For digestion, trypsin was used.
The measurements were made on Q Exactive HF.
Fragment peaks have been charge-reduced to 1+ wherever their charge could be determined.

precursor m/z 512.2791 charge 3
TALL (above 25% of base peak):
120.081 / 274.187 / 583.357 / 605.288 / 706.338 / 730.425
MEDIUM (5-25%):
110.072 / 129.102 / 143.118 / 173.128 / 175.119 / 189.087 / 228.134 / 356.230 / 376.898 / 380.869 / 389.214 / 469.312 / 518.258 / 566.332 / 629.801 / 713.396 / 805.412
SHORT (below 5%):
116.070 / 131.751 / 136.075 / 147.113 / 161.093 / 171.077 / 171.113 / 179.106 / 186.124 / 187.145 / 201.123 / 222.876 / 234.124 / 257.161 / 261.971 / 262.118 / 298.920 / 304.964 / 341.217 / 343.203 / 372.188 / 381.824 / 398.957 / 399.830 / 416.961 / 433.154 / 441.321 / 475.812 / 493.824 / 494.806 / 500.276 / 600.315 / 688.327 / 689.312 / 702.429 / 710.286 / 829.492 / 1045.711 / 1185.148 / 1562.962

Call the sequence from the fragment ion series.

In neutral form, the 3+ precursor at m/z 512.2791 has a mass of 1533.815 Da.

The y series goes from the C-terminus, and its starting value is water plus a proton (19.018):
y1 175.119: +156.101 = R
y2 274.187: +99.068 = V
y3 389.214: +115.027 = D
y4 518.258: +129.044 = E
y5 605.288: +87.030 = S
y6 706.338: +101.050 = T
y7 805.412: +99.074 = V
Between the last y ion and the whole peptide (MH+): 729.41 = an unassigned stretch

b-ion series, N-terminus onward, starting at 1.007 (a proton):
b2 186.124: +185.117 = possibly G + K (order not shown)
b4 356.230: +170.106 = possibly A + V, or G + L/I (order not shown)
b5 469.312: +113.082 = L/I
b6 583.357: +114.045 = N
b7 730.425: +147.068 = F
b8 829.492: +99.067 = V

From these steps alone: (185.117 Da)(170.106 Da)LNFVTSEDVR. L = Leu or Ile.

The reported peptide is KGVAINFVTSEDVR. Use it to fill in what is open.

Gap 185.117 -> KG (185.116)
Gap 170.106 -> VA (170.106)
Whole peptide: calculated 1533.815 Da, measured 1533.815.

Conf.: almost certain, 99%
Peak annotations: {"175.119": "y1", "274.187": "y2", "389.214": "y3", "518.258": "y4", "605.288": "y5", "706.338": "y6", "805.412": "y7", "186.124": "b2", "356.230": "b4", "469.312": "b5", "583.357": "b6", "730.425": "b7", "829.492": "b8", "257.161": "y2-NH3", "372.188": "y3-NH3", "688.327": "y6-H2O", "689.312": "y6-NH3", "566.332": "b6-NH3", "713.396": "b7-NH3", "441.321": "a5", "702.429": "a7", "143.118": "internal VA-CO", "161.093": "internal TS-CO", "171.077": "internal TS-H2O", "171.113": "internal VA", "173.128": "internal VT-CO", "189.087": "internal TS", "201.123": "internal VT", "228.134": "internal IN", "234.124": "internal NF-CO", "262.118": "internal NF", "341.217": "internal GVAI", "433.154": "internal TSED", "120.081": "Imm-F"}